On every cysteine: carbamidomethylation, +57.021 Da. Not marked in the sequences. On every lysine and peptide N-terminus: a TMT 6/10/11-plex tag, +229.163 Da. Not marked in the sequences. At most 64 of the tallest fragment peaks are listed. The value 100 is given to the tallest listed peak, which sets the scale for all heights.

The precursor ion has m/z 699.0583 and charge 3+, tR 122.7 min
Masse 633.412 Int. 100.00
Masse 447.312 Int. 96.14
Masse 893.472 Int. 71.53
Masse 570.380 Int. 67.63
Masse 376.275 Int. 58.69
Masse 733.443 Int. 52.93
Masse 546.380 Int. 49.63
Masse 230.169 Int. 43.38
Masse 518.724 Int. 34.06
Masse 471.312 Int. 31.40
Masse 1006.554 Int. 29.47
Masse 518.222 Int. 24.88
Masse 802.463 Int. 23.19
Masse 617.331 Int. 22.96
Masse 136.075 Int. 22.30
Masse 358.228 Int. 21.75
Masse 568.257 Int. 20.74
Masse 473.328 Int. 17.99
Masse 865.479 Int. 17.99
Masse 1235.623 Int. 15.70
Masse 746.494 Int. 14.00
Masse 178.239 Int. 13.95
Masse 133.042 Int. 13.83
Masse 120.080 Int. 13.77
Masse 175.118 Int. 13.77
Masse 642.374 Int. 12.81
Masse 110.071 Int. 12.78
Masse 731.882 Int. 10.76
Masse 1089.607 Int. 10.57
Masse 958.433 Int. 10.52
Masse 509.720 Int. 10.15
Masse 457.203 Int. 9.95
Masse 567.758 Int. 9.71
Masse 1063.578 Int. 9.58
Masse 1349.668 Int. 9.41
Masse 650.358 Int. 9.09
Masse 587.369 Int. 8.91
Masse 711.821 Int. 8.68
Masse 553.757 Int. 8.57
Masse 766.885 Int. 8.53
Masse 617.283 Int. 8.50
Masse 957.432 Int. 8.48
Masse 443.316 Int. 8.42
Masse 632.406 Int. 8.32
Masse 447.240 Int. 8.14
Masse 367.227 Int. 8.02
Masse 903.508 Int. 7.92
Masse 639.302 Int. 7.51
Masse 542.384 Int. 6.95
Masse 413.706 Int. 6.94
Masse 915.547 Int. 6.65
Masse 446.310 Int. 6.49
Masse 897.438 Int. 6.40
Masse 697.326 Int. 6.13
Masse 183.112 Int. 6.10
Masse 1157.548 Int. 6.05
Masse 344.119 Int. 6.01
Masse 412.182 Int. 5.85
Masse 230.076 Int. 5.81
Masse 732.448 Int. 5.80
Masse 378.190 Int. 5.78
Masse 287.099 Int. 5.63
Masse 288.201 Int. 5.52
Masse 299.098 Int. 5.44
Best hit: QIVYCIGGDNLSVAK
Estimated probability: 0.99
Elemental formula: C87[13C]8H157N21[15N]2O27S; Monoisotopic mass: 2094.1549 Da; Mass error: -0.9 ppm; Intensity explained: 64%; Cleavages seen: 13 of 14; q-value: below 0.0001; Observed mass: 2094.153 Da
Fragment assignments: y4 (633.412); y2 (447.312); b5 (893.472); b3 (570.380); y1 (376.275); b4 (733.443); y3 (546.380); intact tag (230.169); b2 (471.312); b6 (1006.554); imm. Y (136.075); b1 (358.228); a5 (865.479); b9 (1235.623); y5 (746.494); imm. C(cam) (133.042); y9 (1089.607); b7 (1063.578); b10 (1349.668); a2 (443.316); a3 (542.384); int GGDN (344.119); int DN (230.076); int GDN (287.099)

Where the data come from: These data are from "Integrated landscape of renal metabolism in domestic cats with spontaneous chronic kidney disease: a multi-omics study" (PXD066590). The biological source of the sample is Felis catus. Sample conditions: material: kidney cortex. The peptides result from digestion with trypsin. Recorded on Orbitrap Fusion Lumos.